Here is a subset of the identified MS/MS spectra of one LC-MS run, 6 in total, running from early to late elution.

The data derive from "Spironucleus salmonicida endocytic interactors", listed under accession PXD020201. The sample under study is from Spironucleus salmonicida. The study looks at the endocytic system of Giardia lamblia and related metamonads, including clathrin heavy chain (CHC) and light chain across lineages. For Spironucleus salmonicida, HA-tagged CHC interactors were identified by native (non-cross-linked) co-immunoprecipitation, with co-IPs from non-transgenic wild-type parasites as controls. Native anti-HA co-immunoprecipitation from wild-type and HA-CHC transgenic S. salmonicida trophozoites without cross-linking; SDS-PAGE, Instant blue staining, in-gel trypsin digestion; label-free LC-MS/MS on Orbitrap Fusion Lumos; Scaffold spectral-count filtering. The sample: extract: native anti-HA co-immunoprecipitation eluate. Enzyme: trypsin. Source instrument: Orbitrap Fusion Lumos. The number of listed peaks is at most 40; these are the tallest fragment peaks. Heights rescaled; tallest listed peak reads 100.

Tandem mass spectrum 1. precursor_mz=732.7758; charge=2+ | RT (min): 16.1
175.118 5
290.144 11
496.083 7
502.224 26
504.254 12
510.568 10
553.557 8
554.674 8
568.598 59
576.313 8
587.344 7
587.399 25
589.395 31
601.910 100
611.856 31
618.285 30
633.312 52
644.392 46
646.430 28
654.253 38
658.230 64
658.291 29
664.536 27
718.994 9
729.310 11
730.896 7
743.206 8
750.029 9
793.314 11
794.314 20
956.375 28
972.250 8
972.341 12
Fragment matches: 175.118 y1+; 290.144 y2+; 502.224 y4+; 793.314 y7+; 956.375 y8+; 729.310 y7-CH4SO+
Best match: EMTM[Oxidation]YGSM[Oxidation]PDDR, probable
Calculated mass: 1463.5367 Da; Stretches of unproven order: E1-M4, G6-M8, P9-D10

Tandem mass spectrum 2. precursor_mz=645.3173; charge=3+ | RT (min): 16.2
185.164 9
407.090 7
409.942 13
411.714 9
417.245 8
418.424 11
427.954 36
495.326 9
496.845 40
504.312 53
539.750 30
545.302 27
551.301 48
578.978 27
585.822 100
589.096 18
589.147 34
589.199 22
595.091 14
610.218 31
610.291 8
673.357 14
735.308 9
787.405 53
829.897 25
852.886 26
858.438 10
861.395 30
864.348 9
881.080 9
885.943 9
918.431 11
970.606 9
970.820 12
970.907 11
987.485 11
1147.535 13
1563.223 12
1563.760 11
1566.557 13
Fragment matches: 417.245 y3+; 545.302 y4+; 673.357 y5+; 787.405 y6+; 858.438 y7+; 987.485 y8+; 861.395 y14++; 1147.535 b10+; 852.886 y14-NH3++; 185.164 a2+
Best match: VLSREM[Oxidation]TNEANQQLER, probable
Calculated mass: 1932.9323 Da; Stretches of unproven order: V1-L2, S3-N8, L14-R16

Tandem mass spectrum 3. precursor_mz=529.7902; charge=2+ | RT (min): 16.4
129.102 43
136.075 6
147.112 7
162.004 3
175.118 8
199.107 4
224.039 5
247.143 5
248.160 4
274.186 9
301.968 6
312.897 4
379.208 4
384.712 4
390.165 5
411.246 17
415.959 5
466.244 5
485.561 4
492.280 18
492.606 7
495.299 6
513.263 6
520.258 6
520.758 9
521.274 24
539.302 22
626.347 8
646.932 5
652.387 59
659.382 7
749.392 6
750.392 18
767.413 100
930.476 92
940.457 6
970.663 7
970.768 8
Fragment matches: 175.118 y1+; 274.186 y2+; 411.246 y3+; 539.302 y4+; 652.387 y5+; 767.413 y6+; 930.476 y7+; 750.392 y6-NH3+; 390.165 b3-NH3+; 521.274 p-NH3++; 379.208 int LQH; 136.075 Y immonium
Best match: KYDLQHVR, secure
Calculated mass: 1057.5669 Da; Stretches of unproven order: none

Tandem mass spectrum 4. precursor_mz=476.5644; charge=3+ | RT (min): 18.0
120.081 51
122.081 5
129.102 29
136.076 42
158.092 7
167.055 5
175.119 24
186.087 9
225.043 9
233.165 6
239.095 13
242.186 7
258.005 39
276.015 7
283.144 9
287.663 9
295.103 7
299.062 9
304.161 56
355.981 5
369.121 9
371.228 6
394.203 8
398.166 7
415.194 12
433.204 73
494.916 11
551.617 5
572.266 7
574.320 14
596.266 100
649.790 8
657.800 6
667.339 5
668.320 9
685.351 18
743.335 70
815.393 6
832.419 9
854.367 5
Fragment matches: 175.119 y1+; 304.161 y2+; 433.204 y3+; 596.266 y4+; 743.335 y5+; 657.800 y10++; 242.186 b2+; 371.228 b3+; 685.351 b6+; 832.419 b7+; 158.092 y1-NH3+; 415.194 y3-H2O+; 854.367 y6-NH3+; 667.339 b6-H2O+; 668.320 b6-NH3+; 815.393 b7-NH3+; 186.087 int GQ; 120.081 F immonium; 136.076 Y immonium
Best match: LKEEGQFYEER, secure
Calculated mass: 1426.6729 Da; Stretches of unproven order: E4-Q6

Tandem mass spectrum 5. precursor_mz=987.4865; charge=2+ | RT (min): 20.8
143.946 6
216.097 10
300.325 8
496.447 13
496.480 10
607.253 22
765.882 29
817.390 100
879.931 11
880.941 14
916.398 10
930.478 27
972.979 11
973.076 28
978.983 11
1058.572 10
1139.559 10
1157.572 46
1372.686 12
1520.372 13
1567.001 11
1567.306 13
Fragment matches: 607.253 y5+; 817.390 y7+; 930.478 y8+; 1058.572 y9+; 1372.686 y12+; 765.882 y14++; 879.931 y16++; 216.097 b2+; 916.398 b9+; 1157.572 b11+; 1139.559 b11-H2O+; 978.983 p-NH3++
Best match: SQLDGTGEQKLPISDEEK, probable
Calculated mass: 1972.9589 Da; Stretches of unproven order: S1-Q2, L3-D4, G5-T6, G7-Q9, P12-I13, S14-K18

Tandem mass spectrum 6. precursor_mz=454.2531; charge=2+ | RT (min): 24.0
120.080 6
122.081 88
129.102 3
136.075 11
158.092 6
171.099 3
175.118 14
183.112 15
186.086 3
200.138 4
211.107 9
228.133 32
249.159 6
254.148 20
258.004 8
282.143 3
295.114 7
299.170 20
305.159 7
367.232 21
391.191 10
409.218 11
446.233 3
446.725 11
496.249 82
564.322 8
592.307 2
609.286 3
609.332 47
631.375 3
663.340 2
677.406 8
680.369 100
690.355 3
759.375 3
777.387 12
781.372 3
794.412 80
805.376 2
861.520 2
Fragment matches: 175.118 y1+; 409.218 y3+; 496.249 y4+; 609.332 y5+; 680.369 y6+; 794.412 y7+; 228.133 b2+; 299.170 b3+; 158.092 y1-NH3+; 305.159 y2-NH3+; 592.307 y5-NH3+; 663.340 y6-NH3+; 777.387 y7-NH3+; 211.107 b2-NH3+; 282.143 b3-NH3+; 200.138 a2+; 186.086 int NA; 120.080 F immonium
Best match: INALSSFR, secure
Calculated mass: 906.4923 Da; Stretches of unproven order: S6-F7